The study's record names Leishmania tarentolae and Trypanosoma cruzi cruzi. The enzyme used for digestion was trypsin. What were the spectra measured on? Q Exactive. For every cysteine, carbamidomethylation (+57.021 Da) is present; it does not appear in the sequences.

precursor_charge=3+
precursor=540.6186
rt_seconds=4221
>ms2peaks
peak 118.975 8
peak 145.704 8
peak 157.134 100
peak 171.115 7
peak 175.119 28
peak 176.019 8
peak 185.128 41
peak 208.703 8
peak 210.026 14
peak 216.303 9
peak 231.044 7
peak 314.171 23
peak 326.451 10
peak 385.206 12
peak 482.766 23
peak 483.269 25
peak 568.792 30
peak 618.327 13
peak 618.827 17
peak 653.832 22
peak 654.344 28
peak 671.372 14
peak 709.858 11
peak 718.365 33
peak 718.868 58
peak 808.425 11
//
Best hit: ALEAVGN(deam)RHPNWVR
Chance of being right: 98%
Mods: deamidation on N7
Formula: C71H110N24O20
Theoretical neutral mass: 1618.8328 Da
Mass error: +0.7 ppm
Bonds covered: 8 of 13
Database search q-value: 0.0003
Measured neutral mass: 1618.834 Da
Residues the ladder does not order: A1-L2, G6-N7, P10-V13
Identified fragments: [(157.13, "a2"), (185.13, "b2"), (718.37, "y12++"), (568.79, "y9++"), (175.12, "y1"), (654.34, "y5-NH3"), (483.27, "y7++ isotope"), (314.17, "b3"), (482.77, "y7++"), (653.83, "y11++"), (618.83, "y10++ isotope"), (671.37, "y5"), (618.33, "y10++"), (385.21, "b4"), (808.43, "y6"), (709.86, "y12-NH3++")]